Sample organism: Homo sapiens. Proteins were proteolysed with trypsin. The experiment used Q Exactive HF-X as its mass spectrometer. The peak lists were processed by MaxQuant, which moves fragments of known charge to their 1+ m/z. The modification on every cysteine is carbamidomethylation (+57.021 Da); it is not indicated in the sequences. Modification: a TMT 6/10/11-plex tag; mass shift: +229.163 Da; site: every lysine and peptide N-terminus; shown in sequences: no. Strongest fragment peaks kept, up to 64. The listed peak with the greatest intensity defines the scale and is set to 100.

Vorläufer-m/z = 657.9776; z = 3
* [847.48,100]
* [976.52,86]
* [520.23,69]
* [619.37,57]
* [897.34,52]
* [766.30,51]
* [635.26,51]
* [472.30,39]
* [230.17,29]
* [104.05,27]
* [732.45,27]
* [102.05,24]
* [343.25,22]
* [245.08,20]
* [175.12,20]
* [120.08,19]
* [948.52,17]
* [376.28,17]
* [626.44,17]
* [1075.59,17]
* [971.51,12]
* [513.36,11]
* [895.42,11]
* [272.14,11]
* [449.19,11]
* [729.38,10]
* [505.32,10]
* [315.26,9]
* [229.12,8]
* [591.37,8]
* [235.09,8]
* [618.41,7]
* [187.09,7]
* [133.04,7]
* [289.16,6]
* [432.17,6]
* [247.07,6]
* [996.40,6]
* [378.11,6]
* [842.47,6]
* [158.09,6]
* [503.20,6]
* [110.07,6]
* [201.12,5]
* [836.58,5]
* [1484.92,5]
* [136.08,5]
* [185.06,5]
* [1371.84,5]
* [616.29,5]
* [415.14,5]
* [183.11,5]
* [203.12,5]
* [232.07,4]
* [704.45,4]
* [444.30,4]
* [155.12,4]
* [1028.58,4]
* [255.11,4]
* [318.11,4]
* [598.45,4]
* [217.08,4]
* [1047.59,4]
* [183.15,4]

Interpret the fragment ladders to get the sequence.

The uncharged mass of the precursor at m/z 657.9776 (3+) is 1970.911 Da.

In the y series, reading runs from the C-terminus and begins at water plus a proton (19.018):
y1 175.12: +156.10 = R
y2 289.16: +114.04 = N
y3 449.19: +160.03 = C(+57.02)
y4 520.23: +71.04 = A
y5 635.26: +115.03 = D
y6 766.30: +131.04 = M
y7 897.34: +131.04 = M
y8 996.40: +99.06 = V
From the end of the y ladder to the whole peptide (MH+): 975.52 = an unread stretch

Reading from the N-terminal end, the b series starts at a proton (1.007):
b1 343.25: +342.24 = L/I with the terminal +229.16
b2 472.30: +129.05 = E
b3 619.37: +147.07 = F
b4 732.45: +113.08 = L/I
b5 847.48: +115.03 = D
b6 976.52: +129.04 = E
b7 1075.59: +99.07 = V

The peptide matched here is IEFLDEVMMDACNR; its mass is calculated as 1970.910 Da. These steps cannot tell L from I.

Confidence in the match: confident
Fragment assignments:
m/z 102.05: imm. E
m/z 104.05: imm. M
m/z 120.08: imm. F
m/z 133.04: imm. C(cam)
m/z 158.09: y(1)-NH3
m/z 175.12: y(1)
m/z 201.12: internal LD-CO
m/z 217.08: internal DE-CO
m/z 229.12: internal LD
m/z 230.17: whole tag
m/z 232.07: internal AC
m/z 245.08: internal DE
m/z 247.07: internal MD
m/z 272.14: y(2)-NH3
m/z 289.16: y(2)
m/z 315.26: a(1)
m/z 318.11: internal MDA
m/z 343.25: b(1)
m/z 378.11: internal MMD
m/z 432.17: y(3)-NH3
m/z 444.30: a(2)
m/z 449.19: y(3)
m/z 472.30: b(2)
m/z 503.20: y(4)-NH3
m/z 520.23: y(4)
m/z 591.37: a(3)
m/z 619.37: b(3)
m/z 635.26: y(5)
m/z 704.45: a(4)
m/z 732.45: b(4)
m/z 766.30: y(6)
m/z 847.48: b(5)
m/z 897.34: y(7)
m/z 948.52: a(6)
m/z 976.52: b(6)
m/z 996.40: y(8)
m/z 1047.59: a(7)
m/z 1075.59: b(7)